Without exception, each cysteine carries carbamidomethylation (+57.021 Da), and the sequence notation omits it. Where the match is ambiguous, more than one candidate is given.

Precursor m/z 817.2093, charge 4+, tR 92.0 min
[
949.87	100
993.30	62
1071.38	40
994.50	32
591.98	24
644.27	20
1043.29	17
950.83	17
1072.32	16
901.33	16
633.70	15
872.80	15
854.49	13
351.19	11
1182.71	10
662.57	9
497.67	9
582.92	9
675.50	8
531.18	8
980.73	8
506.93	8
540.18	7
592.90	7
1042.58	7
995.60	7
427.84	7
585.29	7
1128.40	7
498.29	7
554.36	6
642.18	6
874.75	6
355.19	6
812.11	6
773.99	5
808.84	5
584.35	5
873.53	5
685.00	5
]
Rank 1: RGSDDIPLGTLGVSPGPVLMEAARPVLVVPPR
Estimated probability: 90%
Modifications: none
Monoisotopic mass: 3264.8017 Da
Precursor mass error: +2.0 ppm
Bonds covered: 10 of 31
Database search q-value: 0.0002
Observed mass: 3264.808 Da
Order taken from the database: R1-D5, P7-L8, G9-T10, P17-R32
Matched peaks:
mz,ion
351.19,y(3)-H2O
427.84,b(8)²⁺
506.93,b(10)²⁺
531.18,b(5)
591.98,b(12)²⁺
633.70,y(18)³⁺
644.27,b(6)
662.57,y(19)³⁺ or y(6)-H2O
685.00,b(14)²⁺
854.49,b(8)
872.80,y(16)²⁺
901.33,y(17)²⁺
949.87,y(18)²⁺
993.30,y(19)²⁺
1042.58,y(20)²⁺
1071.38,y(21)²⁺
1182.71,b(12)

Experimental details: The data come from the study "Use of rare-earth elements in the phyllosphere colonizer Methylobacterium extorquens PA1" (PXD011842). The sample analysed here came from Methylorubrum extorquens PA1. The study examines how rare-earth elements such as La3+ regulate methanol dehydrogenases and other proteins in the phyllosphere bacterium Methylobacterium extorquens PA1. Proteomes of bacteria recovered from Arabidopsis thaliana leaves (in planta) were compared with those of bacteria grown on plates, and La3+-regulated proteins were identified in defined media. Conditions of this sample: strain: PA1; material: bacterial cells. The proteins were cleaved with trypsin. Fragmentation: HCD; instrument: Orbitrap Fusion. The fragment scans are low resolution (about ±0.5 m/z).